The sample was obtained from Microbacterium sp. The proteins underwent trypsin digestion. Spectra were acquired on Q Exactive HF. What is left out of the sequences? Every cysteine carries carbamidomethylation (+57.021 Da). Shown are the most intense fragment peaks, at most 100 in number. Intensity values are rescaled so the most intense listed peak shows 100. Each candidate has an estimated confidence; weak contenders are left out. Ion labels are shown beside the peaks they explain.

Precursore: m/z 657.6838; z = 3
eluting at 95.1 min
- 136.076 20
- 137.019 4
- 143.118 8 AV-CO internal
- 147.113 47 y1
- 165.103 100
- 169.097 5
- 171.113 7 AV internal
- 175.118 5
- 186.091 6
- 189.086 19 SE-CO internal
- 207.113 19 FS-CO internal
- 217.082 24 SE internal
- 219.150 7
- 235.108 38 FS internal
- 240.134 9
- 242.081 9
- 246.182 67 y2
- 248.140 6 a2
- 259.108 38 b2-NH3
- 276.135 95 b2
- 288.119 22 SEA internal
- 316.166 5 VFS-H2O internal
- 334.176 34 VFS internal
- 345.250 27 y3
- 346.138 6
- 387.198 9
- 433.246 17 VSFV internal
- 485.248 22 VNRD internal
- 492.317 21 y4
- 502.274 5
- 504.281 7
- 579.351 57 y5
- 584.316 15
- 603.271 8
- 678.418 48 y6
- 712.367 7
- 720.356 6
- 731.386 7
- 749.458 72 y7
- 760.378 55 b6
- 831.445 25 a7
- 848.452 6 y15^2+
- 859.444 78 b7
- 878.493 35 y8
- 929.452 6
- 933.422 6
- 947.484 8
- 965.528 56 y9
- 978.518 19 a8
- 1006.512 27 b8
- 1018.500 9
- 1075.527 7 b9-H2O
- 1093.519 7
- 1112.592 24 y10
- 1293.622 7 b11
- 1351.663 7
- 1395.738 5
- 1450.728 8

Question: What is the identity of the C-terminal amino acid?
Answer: Lysine (K).

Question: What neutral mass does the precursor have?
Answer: 1970.030 Da [(m/z − 1.00728) × 3].

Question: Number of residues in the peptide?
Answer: It has 17 residues.

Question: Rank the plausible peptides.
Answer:
1. FQVNRDVFSEAVSFVVK (99%)

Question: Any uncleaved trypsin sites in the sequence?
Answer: 1, C-terminal to R5.